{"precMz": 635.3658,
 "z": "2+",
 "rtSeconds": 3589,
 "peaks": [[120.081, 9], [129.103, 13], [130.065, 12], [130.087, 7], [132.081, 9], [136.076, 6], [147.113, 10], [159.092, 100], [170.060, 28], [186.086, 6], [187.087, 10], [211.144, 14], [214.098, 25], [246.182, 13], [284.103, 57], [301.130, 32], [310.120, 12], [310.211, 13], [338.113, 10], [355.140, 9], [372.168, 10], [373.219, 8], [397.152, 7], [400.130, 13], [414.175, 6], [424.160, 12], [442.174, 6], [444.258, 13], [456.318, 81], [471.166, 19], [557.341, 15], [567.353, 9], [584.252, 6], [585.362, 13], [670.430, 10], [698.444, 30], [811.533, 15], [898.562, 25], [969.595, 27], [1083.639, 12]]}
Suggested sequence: WNASIIEPLVK [near certain]
Mods: none; Molecular formula: C60H96N14O16; Theoretical neutral mass: 1268.7129 Da; Precursor mass error: +3.3 ppm; Protein: 6,7-dimethyl-8-ribityllumazine synthase (BJF96_g2297, A0A2J8DMF5); Protein positions: 25-35; Protein's organism: Verticillium dahliae; Residues the ladder does not order: P8-L9
Peak annotations: 129.103 y1-H2O, 130.087 y1-NH3, 147.113 y1, 159.092 imm(W), 186.086 internal NA, 211.144 internal PL, 246.182 y2, 284.103 b2-NH3, 301.130 b2, 310.211 internal PLV, 355.140 b3-NH3, 372.168 b3, 442.174 b4-NH3, 456.318 y4, 567.353 y5-H2O, 585.362 y5, 698.444 y6, 811.533 y7, 898.562 y8, 969.595 y9, 1083.639 y10

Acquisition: Sample from Verticillium dahliae JR2. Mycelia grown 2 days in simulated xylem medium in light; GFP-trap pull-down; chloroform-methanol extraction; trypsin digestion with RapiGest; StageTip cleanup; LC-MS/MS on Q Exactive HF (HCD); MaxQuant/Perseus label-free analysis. Recorded for this sample: strain: JR2; material: mycelium; medium: simulated xylem medium (liquid); time: 2 days. Peptides were generated by digestion with trypsin. Instrument: Q Exactive HF (fragmentation by HCD).